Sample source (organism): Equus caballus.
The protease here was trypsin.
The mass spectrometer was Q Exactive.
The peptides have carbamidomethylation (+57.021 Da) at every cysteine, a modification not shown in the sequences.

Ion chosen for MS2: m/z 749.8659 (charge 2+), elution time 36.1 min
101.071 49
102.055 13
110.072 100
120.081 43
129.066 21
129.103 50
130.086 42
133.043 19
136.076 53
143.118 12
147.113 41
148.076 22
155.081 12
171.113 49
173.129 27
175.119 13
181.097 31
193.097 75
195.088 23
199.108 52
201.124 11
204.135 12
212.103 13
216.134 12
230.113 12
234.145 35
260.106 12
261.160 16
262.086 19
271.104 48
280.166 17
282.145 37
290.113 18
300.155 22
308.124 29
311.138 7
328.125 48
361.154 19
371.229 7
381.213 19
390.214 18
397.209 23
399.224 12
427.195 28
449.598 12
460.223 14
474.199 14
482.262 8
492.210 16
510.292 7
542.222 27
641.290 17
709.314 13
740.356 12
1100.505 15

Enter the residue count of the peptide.
It has 14 residues.

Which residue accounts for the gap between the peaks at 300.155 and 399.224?
A residue mass of 99.068, that of valine (V), matches the observed gap of 99.069.

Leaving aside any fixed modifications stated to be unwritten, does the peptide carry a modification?
No.

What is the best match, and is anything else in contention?
TPTVTCVVVDVGHD
Confidence: very high

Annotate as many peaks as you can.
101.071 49 ?
102.055 13 ?
110.072 100 imm(H)
120.081 43 ?
129.066 21 ?
129.103 50 ?
130.086 42 ?
133.043 19 imm(C(cam))
136.076 53 ?
143.118 12 ?
147.113 41 ?
148.076 22 ?
155.081 12 ?
171.113 49 a2
173.129 27 ?
175.119 13 ?
181.097 31 b2-H2O
193.097 75 ?
195.088 23 ?
199.108 52 b2
201.124 11 ?
204.135 12 ?
212.103 13 ?
216.134 12 ?
230.113 12 ?
234.145 35 ?
260.106 12 ?
261.160 16 ?
262.086 19 ?
271.104 48 y2
280.166 17 ?
282.145 37 b3-H2O
290.113 18 ?
300.155 22 b3
308.124 29 ?
311.138 7 ?
328.125 48 y3
361.154 19 internal VTC
371.229 7 a4
381.213 19 b4-H2O
390.214 18 ?
397.209 23 ?
399.224 12 b4
427.195 28 y4
449.598 12 ?
460.223 14 internal VTCV
474.199 14 ?
482.262 8 b5-H2O
492.210 16 ?
510.292 7 ?
542.222 27 y5
641.290 17 y6
709.314 13 ?
740.356 12 y7
1100.505 15 y10

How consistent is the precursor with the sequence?
Expected m/z 749.8639; deviation +2.6 ppm.

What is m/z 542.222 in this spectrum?
The signal at m/z 542.222 is annotated y5: the last 5 residues (DVGHD), charge 1+.

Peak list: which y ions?
y2, y3, y4, y5, y6, y7 and y10.

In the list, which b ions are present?
b2, b3 and b4.